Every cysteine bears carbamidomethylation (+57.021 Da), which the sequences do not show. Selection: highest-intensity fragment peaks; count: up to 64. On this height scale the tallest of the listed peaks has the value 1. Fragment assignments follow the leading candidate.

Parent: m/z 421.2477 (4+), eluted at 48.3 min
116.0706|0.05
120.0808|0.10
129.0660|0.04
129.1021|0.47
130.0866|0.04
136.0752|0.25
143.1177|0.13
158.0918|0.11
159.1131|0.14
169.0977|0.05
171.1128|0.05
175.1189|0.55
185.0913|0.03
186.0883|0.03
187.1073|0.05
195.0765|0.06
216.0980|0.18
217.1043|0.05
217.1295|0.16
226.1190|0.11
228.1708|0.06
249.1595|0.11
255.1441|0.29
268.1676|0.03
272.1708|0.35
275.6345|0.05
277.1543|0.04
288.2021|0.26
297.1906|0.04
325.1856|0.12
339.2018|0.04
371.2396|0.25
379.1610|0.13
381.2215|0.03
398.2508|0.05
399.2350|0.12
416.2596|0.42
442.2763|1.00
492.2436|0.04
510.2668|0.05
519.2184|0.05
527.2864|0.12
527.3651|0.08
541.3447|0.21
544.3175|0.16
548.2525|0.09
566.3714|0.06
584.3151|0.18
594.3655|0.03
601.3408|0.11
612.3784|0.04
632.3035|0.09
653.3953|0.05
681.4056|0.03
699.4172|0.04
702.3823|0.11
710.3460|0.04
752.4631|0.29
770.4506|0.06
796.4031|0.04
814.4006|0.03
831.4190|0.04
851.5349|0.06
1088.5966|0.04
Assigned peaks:
175.1189,y1 +R
288.2021,y2 +I
416.2596,y3 +Q
544.3175,y4 +Q
601.3408,y5 +G
702.3823,y6 +T
831.4190,y7 +E
187.1073,b2 +VS
752.4631,b8
851.5349,b9 +V
158.0918,y1-NH3
398.2508,y3-H2O
399.2350,y3-NH3
527.2864,y4-NH3
584.3151,y5-NH3
814.4006,y7-NH3
169.0977,b2-H2O
268.1676,b3-H2O
159.1131,a2
226.1190,internal-PAG
325.1856,internal-PAGV
339.2018,internal-IPAG
Best candidate: VSVKIPAGVETGQQIR 90%
Monoisotopic mass: 1680.9523 Da; Backbone bonds with an ion: 9 of 15; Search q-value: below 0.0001; From protein: Chaperone protein DnaJ (dnaJ, Q8DWH2); Observed mass: 1680.962 Da; Order not shown by the fragments: V1-S2, V3-G8
Probably mixed in: SQYIASAVAVPR/3 at m/z 421.23, with b2 216.0980, y2 272.1708, y3 371.2396, b3 379.1610, y4 442.2763, b4 492.2436, y5 541.3447, y6 612.3784, y7 699.4172, y8 770.4506

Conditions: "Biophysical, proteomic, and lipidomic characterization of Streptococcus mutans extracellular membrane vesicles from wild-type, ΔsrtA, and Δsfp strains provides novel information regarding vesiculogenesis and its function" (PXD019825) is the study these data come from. The sample originates from Streptococcus mutans serotype C. Sample conditions: material: cytoplasmic membrane; medium: Terleckyj defined medium; genotype: srtA deletion. Proteins were proteolysed with trypsin. The spectra were recorded on Q Exactive HF.